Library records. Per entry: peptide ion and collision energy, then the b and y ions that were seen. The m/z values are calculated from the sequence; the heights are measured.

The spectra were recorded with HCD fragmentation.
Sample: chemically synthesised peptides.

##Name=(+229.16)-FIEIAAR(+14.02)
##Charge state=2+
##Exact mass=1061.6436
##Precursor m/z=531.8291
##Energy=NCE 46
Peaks
189.1346 , 96 y1
260.1717 , 6 y2
287.1714 , 3 y5++
331.2088 , 7 y3
377.2386 , 55 b1
444.2929 , 24 y4
490.3227 , 34 b2
573.3355 , 10 y5
619.3653 , 100 b3
686.4196 , 11 y6
732.4493 , 25 b4
803.4865 , 9 b5
874.5236 , 1 b6
$$$$

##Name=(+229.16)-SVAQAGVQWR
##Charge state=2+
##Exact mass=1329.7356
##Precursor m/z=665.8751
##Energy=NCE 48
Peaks
175.1190 , 86 y1
317.2022 , 100 b1
323.1770 , 2 y5++
361.1983 , 20 y2
416.2707 , 58 b2
487.3078 , 60 b3
489.2568 , 7 y3
588.3253 , 1 y4
615.3663 , 51 b4
645.3467 , 6 y5
686.4034 , 23 b5
716.3839 , 6 y6
743.4249 , 43 b6
842.4933 , 5 b7
844.4424 , 3 y7
915.4796 , 5 y8
970.5519 , 1 b8
1014.5479 , 3 y9
$$$$

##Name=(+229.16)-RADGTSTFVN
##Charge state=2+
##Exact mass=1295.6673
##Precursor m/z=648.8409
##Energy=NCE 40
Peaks
133.0608 , 77 y1
232.1292 , 26 y2
365.7059 , 9 b5++
379.1976 , 1 y3
386.2713 , 10 b1
409.2219 , 35 b6++
457.3084 , 3 b2
459.7458 , 100 b7++
533.2800 , 51 b8++
572.3354 , 36 b3
582.8141 , 7 b9++
629.3568 , 3 b4
730.4045 , 3 b5
817.4365 , 8 b6
918.4843 , 27 b7
1065.5526 , 15 b8
$$$$

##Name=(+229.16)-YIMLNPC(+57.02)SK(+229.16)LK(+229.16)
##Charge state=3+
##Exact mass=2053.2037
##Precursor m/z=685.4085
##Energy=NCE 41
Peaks
376.2757 , 66 y1
393.2336 , 100 b1
423.8125 , 2 y3++
467.3285 , 7 y4++
489.3598 , 28 y2
506.3176 , 80 b2
547.3438 , 4 y5++
595.8702 , 56 y6++
637.3581 , 87 b3
652.8917 , 15 y7++
709.4337 , 6 y8++
750.4421 , 43 b4
774.9539 , 7 y9++
783.4329 , 6 b9++
831.4960 , 7 y10++
846.6177 , 6 y3
864.4851 , 39 b5
933.6497 , 12 y4
961.5378 , 6 b6
1093.6804 , 5 y5
1190.7332 , 32 y6
1304.7761 , 8 y7
1417.8601 , 4 y8
$$$$

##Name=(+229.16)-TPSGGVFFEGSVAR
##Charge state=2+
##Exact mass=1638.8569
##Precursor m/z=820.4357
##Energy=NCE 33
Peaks
175.1190 , 21 y1
246.1561 , 2 y2
331.2179 , 100 b1
345.2245 , 2 y3
489.2780 , 27 y5
515.3027 , 3 b3
572.3242 , 2 b4
618.3206 , 4 y6
629.3456 , 4 b5
655.3304 , 7 y13++
728.4140 , 13 b6
765.3890 , 5 y7
875.4824 , 11 b7
912.4574 , 7 y8
1011.5258 , 2 y9
1022.5508 , 4 b8
1068.5472 , 3 y10
1125.5687 , 5 y11
1151.5934 , 5 b9
1212.6007 , 4 y12
1295.6470 , 2 b11
1309.6536 , 49 y13
1394.7153 , 1 b12
1465.7524 , 2 b13
$$$$

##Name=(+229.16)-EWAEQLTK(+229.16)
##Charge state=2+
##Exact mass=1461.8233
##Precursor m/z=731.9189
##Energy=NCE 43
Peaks
359.2128 , 100 b1
376.2757 , 40 y1
477.3234 , 28 y2
545.2921 , 34 b2
590.4075 , 11 y3
616.3292 , 20 b3
718.4661 , 4 y4
745.3718 , 21 b4
873.4304 , 12 b5
918.5458 , 4 y6
986.5145 , 2 b6
$$$$

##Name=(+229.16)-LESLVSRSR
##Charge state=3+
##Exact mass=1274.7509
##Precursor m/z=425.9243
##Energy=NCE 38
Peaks
175.1190 , 25 y1
209.6297 , 2 y3++
253.1457 , 5 y4++
262.1510 , 15 y2
302.6799 , 6 y5++
343.2543 , 19 b1
359.2219 , 5 y6++
402.7379 , 33 y7++
418.2521 , 2 y3
467.2592 , 21 y8++
472.2969 , 46 b2
505.2841 , 11 y4
507.8109 , 6 b7++
559.3289 , 100 b3
604.3525 , 7 y5
672.4130 , 31 b4
717.4366 , 2 y6
771.4814 , 3 b5
804.4686 , 3 y7
858.5134 , 1 b6
933.5112 , 2 y8
$$$$

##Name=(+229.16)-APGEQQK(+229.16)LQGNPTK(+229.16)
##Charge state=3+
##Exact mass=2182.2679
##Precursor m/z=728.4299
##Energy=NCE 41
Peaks
287.6917 , 2 y3++
301.2073 , 98 b1
376.2757 , 42 y1
398.2601 , 4 b2
455.2816 , 7 b3
477.3234 , 15 y2
574.3762 , 100 y3
584.3242 , 19 b4
599.3532 , 24 b7++
655.8953 , 11 b8++
672.4242 , 9 y8++
688.4191 , 11 y4
712.3827 , 13 b5
719.9246 , 12 b9++
736.4535 , 5 y9++
745.4406 , 38 y5
748.4353 , 4 b10++
800.4828 , 5 y10++
805.4567 , 14 b11++
840.4413 , 10 b6
853.9832 , 2 b12++
865.0041 , 6 y11++
873.4991 , 18 y6
893.5148 , 5 y12++
942.0412 , 44 y13++
986.5832 , 17 y7
1197.6992 , 4 b7
1343.8411 , 2 y8
1609.9062 , 3 b11
$$$$

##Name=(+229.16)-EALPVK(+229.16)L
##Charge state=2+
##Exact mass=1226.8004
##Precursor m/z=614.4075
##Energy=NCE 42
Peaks
343.2441 , 2 y4++
359.2128 , 58 b1
430.2499 , 100 b2
489.3598 , 30 y2
543.3340 , 77 b3
548.8602 , 10 b6++
588.4282 , 7 y3
640.3867 , 7 b4
685.4810 , 83 y4
739.4551 , 8 b5
798.5651 , 9 y5
869.6022 , 7 y6
$$$$

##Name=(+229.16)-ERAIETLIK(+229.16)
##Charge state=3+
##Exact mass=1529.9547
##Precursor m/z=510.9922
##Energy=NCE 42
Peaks
258.1606 , 24 b2++
293.6791 , 11 b3++
350.2212 , 6 b4++
359.2128 , 6 b1
376.2757 , 100 y1
414.7425 , 28 b5++
465.2663 , 28 b6++
489.3598 , 78 y2
515.3139 , 3 b2
521.8083 , 26 b7++
578.3504 , 10 b8++
586.3510 , 3 b3
586.8818 , 6 y8++
602.4438 , 26 y3
699.4351 , 3 b4
703.4915 , 23 y4
828.4777 , 12 b5
832.5341 , 10 y5
929.5254 , 11 b6
945.6182 , 4 y6
1042.6094 , 11 b7
1155.6935 , 4 b8
$$$$

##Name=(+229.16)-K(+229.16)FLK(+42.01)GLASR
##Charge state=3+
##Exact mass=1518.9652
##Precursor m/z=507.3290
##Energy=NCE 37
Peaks
175.1190 , 47 y1
262.1510 , 5 y2
294.2177 , 28 b1++
333.1881 , 8 y3
337.2032 , 1 y6++
367.7519 , 34 b2++
424.2939 , 32 b3++
446.2722 , 6 y4
503.2936 , 49 y5
509.3467 , 49 b4++
537.8574 , 100 b5++
587.4281 , 7 b1
594.3995 , 68 b6++
629.9180 , 47 b7++
673.3992 , 56 y6
734.4965 , 4 b2
786.4832 , 14 y7
933.5516 , 19 y8
$$$$

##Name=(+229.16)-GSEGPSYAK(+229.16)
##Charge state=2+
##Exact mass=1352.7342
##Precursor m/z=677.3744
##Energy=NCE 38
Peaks
287.1917 , 40 b1
374.2237 , 41 b2
376.2757 , 90 y1
447.3128 , 59 y2
503.2663 , 100 b3
560.2878 , 57 b4
610.3762 , 37 y3
697.4082 , 13 y4
744.3726 , 27 b6
794.4610 , 44 y5
851.4824 , 86 y6
907.4359 , 41 b7
978.4730 , 25 b8
980.5250 , 18 y7
1067.5570 , 23 y8
$$$$

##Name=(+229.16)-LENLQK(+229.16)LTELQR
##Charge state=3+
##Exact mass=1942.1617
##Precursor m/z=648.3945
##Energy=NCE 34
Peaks
175.1190 , 100 y1
343.2543 , 22 b1
416.2616 , 44 y3
472.2969 , 33 b2
586.3398 , 33 b3
592.8738 , 44 b6++
646.3519 , 22 y5
699.4238 , 11 b4
699.9397 , 22 b8++
736.4434 , 22 y10++
759.4359 , 11 y6
764.4610 , 56 b9++
800.9647 , 22 y11++
821.0030 , 11 b10++
885.0323 , 33 b11++
$$$$

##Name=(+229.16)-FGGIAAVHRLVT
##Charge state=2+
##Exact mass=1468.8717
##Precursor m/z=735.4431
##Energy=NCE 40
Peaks
110.0706 , 80 Imm-H
120.0655 , 2 y1
377.2386 , 34 b1
434.2601 , 17 b2
488.3191 , 14 y4
491.2816 , 42 b3
491.7872 , 14 b8++
569.8378 , 38 b9++
604.3656 , 41 b4
625.3780 , 13 y5
626.3798 , 19 b10++
675.4027 , 63 b5
675.9140 , 7 b11++
724.4464 , 6 y6
746.4398 , 100 b6
795.4835 , 6 y7
845.5082 , 57 b7
866.5207 , 9 y8
979.6047 , 4 y9
982.5671 , 16 b8
1036.6262 , 2 y10
1093.6477 , 19 y11
1251.7523 , 8 b10
$$$$